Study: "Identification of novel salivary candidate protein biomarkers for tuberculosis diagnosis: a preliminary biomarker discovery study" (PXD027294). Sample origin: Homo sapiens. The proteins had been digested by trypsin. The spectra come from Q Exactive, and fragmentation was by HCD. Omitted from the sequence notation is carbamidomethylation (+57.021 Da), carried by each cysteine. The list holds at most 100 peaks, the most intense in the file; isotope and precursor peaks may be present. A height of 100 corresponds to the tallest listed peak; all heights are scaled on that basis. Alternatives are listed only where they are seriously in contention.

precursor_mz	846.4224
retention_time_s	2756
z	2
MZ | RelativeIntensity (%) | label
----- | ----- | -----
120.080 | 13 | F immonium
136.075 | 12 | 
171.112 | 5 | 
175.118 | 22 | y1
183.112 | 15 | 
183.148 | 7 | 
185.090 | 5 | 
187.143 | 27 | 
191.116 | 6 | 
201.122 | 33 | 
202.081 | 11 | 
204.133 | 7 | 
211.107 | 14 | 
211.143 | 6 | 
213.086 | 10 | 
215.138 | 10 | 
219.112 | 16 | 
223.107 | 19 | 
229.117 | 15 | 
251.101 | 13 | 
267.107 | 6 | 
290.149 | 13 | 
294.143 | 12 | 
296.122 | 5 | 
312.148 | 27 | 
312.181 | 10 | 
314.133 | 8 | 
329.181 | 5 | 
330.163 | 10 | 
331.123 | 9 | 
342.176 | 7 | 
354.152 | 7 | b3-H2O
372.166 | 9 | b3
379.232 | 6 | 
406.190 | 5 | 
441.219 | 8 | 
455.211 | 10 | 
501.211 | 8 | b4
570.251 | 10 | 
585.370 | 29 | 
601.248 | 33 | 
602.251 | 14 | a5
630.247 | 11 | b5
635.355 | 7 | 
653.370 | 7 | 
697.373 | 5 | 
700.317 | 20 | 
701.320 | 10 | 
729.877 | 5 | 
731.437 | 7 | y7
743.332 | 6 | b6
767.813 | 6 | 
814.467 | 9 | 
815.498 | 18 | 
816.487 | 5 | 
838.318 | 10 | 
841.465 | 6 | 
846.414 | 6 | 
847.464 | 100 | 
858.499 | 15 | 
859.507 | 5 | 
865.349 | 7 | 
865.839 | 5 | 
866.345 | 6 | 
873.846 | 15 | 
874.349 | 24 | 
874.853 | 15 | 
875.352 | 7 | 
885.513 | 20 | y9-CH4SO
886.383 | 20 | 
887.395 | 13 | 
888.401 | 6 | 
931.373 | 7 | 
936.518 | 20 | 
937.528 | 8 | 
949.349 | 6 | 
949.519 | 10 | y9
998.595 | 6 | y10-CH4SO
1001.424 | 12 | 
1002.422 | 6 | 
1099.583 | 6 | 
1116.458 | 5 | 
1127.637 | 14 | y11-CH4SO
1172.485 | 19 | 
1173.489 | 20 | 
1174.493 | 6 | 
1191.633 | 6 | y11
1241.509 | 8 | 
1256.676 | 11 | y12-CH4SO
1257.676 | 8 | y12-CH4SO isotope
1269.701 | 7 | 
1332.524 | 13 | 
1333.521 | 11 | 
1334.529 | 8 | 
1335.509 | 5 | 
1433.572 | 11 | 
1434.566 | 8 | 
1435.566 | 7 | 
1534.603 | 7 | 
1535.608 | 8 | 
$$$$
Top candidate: FSHEEIAM[+15.9949]ATVTALR [90%]
Theoretical neutral mass: 1690.8349 Da; Error: -2.7 ppm; Matched intensity: 15%; From protein: Fructose-bisphosphate aldolase A (ALDOA, P04075); Location: 244-258; Organism: Homo sapiens; Residues the ladder does not order: F1-H3, A7-M8, A9-L14